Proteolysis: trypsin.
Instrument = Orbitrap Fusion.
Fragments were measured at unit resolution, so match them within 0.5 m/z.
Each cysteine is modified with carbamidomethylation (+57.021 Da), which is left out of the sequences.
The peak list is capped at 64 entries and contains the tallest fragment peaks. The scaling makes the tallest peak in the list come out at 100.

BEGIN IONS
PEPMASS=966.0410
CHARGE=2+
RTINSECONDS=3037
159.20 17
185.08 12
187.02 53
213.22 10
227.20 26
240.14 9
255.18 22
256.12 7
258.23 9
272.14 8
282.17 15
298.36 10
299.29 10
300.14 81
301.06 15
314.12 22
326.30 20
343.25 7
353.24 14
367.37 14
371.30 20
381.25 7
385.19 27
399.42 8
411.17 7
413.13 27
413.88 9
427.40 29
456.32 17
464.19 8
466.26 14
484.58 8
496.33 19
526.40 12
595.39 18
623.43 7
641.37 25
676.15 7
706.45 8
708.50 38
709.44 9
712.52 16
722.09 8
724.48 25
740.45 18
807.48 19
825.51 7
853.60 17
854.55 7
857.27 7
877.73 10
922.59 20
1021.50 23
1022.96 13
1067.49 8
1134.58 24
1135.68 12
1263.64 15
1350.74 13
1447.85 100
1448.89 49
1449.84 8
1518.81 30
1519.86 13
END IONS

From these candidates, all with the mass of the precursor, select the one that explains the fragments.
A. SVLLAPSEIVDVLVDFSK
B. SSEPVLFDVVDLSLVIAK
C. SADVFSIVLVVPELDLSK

Answer: A

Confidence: 0.99
Peak annotations: 159.20 a2, 187.02 b2, 272.14 a3, 282.17 b3-H2O, 300.14 b3, 381.25 y3, 385.19 a4, 413.13 b4, 456.32 a5, 466.26 b5-H2O, 484.58 b5, 496.33 y4, 595.39 y5, 623.43 y11-H2O(2+), 676.15 y12(2+), 708.50 y6, 709.44 y6 M+1, 724.48 y13(2+), 807.48 y7, 922.59 y8, 1021.50 y9, 1134.58 y10, 1135.68 y10 M+1, 1263.64 y11, 1350.74 y12, 1447.85 y13, 1448.89 y13 M+1, 1518.81 y14, 1519.86 y14 M+1